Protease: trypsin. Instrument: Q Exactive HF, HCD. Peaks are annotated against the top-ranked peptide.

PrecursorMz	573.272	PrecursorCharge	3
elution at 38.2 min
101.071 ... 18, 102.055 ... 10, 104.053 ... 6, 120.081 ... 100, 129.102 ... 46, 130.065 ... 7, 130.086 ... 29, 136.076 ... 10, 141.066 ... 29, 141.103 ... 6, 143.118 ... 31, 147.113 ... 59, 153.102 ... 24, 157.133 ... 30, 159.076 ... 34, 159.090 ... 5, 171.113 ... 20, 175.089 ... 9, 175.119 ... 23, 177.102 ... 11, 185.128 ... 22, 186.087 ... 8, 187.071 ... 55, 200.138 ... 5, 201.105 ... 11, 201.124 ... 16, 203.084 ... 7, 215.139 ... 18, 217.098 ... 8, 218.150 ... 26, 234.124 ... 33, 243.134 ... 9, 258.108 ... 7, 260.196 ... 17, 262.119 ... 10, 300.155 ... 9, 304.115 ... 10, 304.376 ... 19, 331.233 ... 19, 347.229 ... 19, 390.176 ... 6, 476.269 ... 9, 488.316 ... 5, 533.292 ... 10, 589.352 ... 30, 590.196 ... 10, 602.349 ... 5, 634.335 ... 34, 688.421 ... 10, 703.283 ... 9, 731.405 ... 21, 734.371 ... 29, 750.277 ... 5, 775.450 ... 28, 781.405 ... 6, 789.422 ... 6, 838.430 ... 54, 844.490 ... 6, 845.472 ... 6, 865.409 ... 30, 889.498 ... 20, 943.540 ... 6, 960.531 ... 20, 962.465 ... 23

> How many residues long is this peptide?
The peptide has 15 residues.

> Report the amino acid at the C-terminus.
K = lysine.

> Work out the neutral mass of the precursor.
1716.794 Da, where the mass equals 3 times (m/z − 1.00728).

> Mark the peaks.
y1 (147.113), y2 (218.150), y3 (331.233), y5 (533.292), y6 (634.335), y7 (781.405), y8 (838.430), b2 (262.119), b3 (390.176), y1-H2O (129.102), y1-NH3 (130.086), y2-H2O (200.138), y2-NH3 (201.124), b6-NH3 (750.277), a2 (234.124), int DIA (300.155), int TSD (304.115), Q immonium (101.071), E immonium (102.055), M immonium (104.053), F immonium (120.081)

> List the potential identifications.
NFQEM(ox)TLGFTSDIAK - confident

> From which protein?
ATP synthase subunit a, chloroplastic (PCOR1329_LOCUS80645, A0ABN9XX93, Prorocentrum cordatum), residues 115 to 129 (other genes whose proteins hold it: 2).

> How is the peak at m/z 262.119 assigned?
m/z 262.119 is identified as b2, representing the first 2 residues (NF), charge 1+.

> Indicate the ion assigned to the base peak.
m/z 120.081 = F immonium; the immonium ion of phenylalanine.

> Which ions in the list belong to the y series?
y1, y2, y3, y5, y6, y7 and y8.